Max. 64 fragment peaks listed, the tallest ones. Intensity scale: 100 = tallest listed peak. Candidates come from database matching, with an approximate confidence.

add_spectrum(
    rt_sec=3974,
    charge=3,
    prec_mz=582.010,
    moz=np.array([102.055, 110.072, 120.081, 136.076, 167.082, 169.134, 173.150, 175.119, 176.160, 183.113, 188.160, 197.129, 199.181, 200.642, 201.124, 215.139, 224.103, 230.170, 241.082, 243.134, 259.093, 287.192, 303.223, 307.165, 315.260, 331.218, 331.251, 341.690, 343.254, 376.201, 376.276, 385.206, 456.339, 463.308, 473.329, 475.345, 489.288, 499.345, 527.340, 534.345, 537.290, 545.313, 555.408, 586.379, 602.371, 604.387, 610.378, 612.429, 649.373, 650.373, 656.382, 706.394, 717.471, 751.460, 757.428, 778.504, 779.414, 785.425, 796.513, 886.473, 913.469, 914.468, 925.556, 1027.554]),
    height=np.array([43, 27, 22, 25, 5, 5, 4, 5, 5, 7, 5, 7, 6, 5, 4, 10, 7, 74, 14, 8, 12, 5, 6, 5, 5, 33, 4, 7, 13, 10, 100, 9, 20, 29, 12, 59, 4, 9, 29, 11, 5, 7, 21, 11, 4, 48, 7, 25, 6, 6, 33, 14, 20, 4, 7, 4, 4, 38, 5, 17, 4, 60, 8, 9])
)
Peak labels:
m/z 376.276: y1 +K[TMT6plex]
m/z 475.345: y2 +V
m/z 604.387: y3 +E
m/z 717.471: y4 +I
m/z 331.218: b1 +[TMT6plex]-T
m/z 527.340: b3 +PV
m/z 656.382: b4 +Q[Deamidated]
m/z 785.425: b5 +E
m/z 914.468: b6 +E
m/z 1027.554: b7 +I
m/z 586.379: y3-H2O
m/z 650.373: y9-NH3^2
m/z 303.223: a1
m/z 499.345: a3
m/z 757.428: a5
m/z 886.473: a6
m/z 169.134: int PV-CO
m/z 197.129: int PV
m/z 215.139: int EI-CO
m/z 241.082: int Q[Deamidated]E-H2O
m/z 243.134: int EI
m/z 259.093: int Q[Deamidated]E
m/z 102.055: imm(E)
m/z 230.170: intact tag
First choice: [TMT6plex]-TPVQ[Deamidated]EEIIEVK[TMT6plex] (99%)
Molecular formula: C73[13C]8H136N14[15N]2O25
Intensity explained: 63%
Protein: Titin (Ttn, A2ASS6)
Protein positions: 10107-10117
Taxon: Mus musculus
Neutral mass: 1743.008 Da
Order not fixed by the main ion series: P2-V3

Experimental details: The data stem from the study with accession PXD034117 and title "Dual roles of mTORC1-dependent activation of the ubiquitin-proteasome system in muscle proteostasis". Derived from Mus musculus. Conditions of this sample: material: skeletal muscle. The enzyme used for digestion was trypsin. For these measurements the instrument was Q Exactive HF.